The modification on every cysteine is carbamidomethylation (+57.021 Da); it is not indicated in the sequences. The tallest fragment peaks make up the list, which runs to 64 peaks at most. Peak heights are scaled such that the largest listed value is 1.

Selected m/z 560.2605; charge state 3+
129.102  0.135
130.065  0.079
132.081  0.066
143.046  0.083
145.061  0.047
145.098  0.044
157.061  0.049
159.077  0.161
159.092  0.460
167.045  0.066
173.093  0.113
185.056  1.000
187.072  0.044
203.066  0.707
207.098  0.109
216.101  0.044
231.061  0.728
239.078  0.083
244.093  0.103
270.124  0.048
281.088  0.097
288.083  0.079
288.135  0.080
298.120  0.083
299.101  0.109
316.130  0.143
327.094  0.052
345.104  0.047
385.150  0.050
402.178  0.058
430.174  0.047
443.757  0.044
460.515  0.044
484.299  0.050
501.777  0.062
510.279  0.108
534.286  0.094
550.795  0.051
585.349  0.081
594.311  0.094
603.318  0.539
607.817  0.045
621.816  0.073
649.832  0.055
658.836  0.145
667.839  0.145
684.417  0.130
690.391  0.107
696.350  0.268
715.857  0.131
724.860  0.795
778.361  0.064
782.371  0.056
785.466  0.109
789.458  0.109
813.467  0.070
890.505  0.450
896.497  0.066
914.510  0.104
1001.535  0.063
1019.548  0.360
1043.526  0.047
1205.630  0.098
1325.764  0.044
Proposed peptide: DDGGEWETVRKGAATS
Confidence in the match: confident
Modified residues: none | Theoretical neutral mass: 1677.7594 Da | Precursor mass error: +0.1 ppm | Share of listed intensity explained: 68% | Bond coverage: 11 of 15 | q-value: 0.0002 | Protein: Eukaryotic translation initiation factor 3 subunit C (LOC113503061, A0A7E5WK01) | Location: 276-291 | Species: Trichoplusia ni | Order taken from the database: K11-A14, T15-S16
Ion assignments: 207.098 y2 | 534.286 y6 | 690.391 y7 | 789.458 y8 | 890.505 y9 | 1019.548 y10 | 510.279 y10++ | 1205.630 y11 | 603.318 y11++ | 667.839 y12++ | 696.350 y13++ | 724.860 y14++ | 782.371 y15++ | 231.061 b2 | 288.083 b3 | 345.104 b4 | 1001.535 y10-H2O | 594.311 y11-H2O++ | 658.836 y12-H2O++ | 715.857 y14-H2O++ | 327.094 b4-H2O | 778.361 b15-H2O++ | 203.066 a2 | 145.098 AT-CO internal | 159.077 GE-CO internal | 173.093 AT internal | 187.072 GE internal | 244.093 GGE internal | 288.135 EW-CO internal | 298.120 EW-H2O internal | 316.130 EW internal | 430.174 GGEW internal | 159.092 imm W

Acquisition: Sample source (organism): Trichoplusia ni. Experimental condition: strain: High Five cells; material: purified recombinant human UBR4/KCMF1/CALM1 complex with copurified insect proteins; extract: HisTrap affinity and size-exclusion purification. For digestion, Asp-N was used. Fragmentation was carried out by HCD, with Orbitrap Exploris 480 as the instrument.